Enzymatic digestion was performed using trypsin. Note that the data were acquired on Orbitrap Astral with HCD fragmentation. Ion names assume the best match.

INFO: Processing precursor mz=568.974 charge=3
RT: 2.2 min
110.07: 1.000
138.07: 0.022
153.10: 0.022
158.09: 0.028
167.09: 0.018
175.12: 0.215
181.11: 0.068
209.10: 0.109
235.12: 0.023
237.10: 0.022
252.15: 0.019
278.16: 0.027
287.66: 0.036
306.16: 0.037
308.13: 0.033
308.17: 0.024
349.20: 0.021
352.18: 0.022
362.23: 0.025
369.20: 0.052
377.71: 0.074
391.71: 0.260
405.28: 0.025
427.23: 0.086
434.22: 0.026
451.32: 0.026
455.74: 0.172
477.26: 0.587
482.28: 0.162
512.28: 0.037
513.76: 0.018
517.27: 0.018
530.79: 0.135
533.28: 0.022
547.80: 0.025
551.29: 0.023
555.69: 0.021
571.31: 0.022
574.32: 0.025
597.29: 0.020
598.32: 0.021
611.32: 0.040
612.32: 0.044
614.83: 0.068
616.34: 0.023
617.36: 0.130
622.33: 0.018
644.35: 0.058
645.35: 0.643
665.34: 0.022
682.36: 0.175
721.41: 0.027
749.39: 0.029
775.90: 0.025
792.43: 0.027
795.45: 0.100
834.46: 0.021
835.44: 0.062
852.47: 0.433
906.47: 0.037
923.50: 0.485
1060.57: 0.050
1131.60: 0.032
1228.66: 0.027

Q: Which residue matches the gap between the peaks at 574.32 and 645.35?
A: The two peaks differ by 71.03; this matches alanine (A), residue mass 71.04.

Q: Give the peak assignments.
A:
175.12 y1+ +R
369.20 y3+ +GH
482.28 y4+ +L
611.32 y5+ +E
682.36 y6+ +A
795.45 y7+ +L
852.47 y8+ +G
923.50 y9+ +A
1060.57 y10+ +H
530.79 y10++
1131.60 y11+ +A
1228.66 y12+ +P
614.83 y12++
362.23 b1+ +[TMTpro]-G
477.26 b2+ +D
574.32 b3+ +P
645.35 b4+ +A
391.71 b5++ +H
427.23 b6++ +A
455.74 b7++ +G
512.28 b8++ +L
547.80 b9++ +A
612.32 b10++ +E
158.09 y1-NH3+
665.34 y6-NH3+
834.46 y8-H2O+
906.47 y9-NH3+
835.44 b6-H2O+
617.36 a4+
181.11 int(AH-CO)
209.10 int(AH)
306.16 int(PAH)
308.17 int(LGH)
434.22 int(PAHAG)
110.07 imm(H)

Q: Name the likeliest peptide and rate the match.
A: [TMTpro]-GDPAHAGLAELGHR [99%]

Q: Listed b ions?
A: b1, b2, b3, b4, b5, b6, b7, b8, b9 and b10.